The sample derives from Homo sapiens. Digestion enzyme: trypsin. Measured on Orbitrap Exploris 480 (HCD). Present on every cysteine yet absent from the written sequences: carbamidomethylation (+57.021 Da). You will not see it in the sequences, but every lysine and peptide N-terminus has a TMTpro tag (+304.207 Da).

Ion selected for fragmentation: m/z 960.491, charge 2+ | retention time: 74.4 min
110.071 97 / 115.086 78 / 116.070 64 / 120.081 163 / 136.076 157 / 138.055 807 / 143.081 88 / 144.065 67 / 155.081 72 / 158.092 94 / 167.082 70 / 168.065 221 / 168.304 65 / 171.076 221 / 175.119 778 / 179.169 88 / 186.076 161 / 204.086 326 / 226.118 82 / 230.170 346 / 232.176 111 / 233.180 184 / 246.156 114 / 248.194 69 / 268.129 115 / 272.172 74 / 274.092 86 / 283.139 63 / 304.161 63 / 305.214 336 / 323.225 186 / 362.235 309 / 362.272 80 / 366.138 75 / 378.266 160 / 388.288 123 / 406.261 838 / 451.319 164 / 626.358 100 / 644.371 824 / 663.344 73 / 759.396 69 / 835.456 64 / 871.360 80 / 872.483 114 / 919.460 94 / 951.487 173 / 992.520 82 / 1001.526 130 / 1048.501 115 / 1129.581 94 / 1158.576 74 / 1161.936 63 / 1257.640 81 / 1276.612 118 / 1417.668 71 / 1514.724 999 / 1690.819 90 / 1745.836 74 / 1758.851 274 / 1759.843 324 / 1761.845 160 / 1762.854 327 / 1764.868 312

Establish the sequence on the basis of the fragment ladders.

The neutral mass of the precursor (m/z 960.491, 2+) is 1918.967 Da.

Start at 19.018 (water plus a proton) and follow the y series from the C-terminus:
y1 175.119: +156.101 = R
y2 304.161: +129.042 = E
y ion 644.371: +340.210 = a gap, left open
y ion 759.396: +115.025 = D
y ion 872.483: +113.087 = L/I
y ion 1001.526: +129.043 = E
y ion 1129.581: +128.055 = Q
y ion 1257.640: +128.059 = Q
y ion 1417.668: +160.028 = C(+57.02)
y ion 1514.724: +97.056 = P
From the end of the y ladder to the whole peptide (MH+): 405.25 = T with the terminal +304.21

The b series goes from the N-terminus, and its starting value is a proton (1.007):
b1 406.261: +405.254 = T with the terminal +304.21
b3 663.344: +257.083 = a gap that fits C(+57.02) + P, or E + Q (order open)
b5 919.460: +256.116 = tentatively Q + Q
b6 1048.501: +129.041 = E
b8 1276.612: +228.111 = a gap that fits D + L/I, or E + V, or M + P (order open)

The steps fix TPCQQELD[gap 340.210]ER, where a mass stands for residues that they leave open. Each L may be isoleucine.

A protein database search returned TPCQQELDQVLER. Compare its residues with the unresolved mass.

QVL accounts for the 340.210 gap (calc. 340.211).
Calculated mass 1918.974 Da; observed 1918.967 Da.

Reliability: 99%
Labelled peaks: [(1514.724, "y12+"), (406.261, "b1+"), (644.371, "y5+"), (175.119, "y1+"), (305.214, "cleaved tag"), (951.487, "p-H2O++"), (378.266, "a1+"), (1001.526, "y8+"), (1276.612, "b8+"), (1048.501, "b6+"), (872.483, "y7+"), (626.358, "y5-H2O+"), (1129.581, "y9+"), (919.460, "b5+"), (158.092, "y1-NH3+"), (1257.640, "y10+"), (663.344, "b3+"), (1417.668, "y11+"), (759.396, "y6+"), (304.161, "y2+")]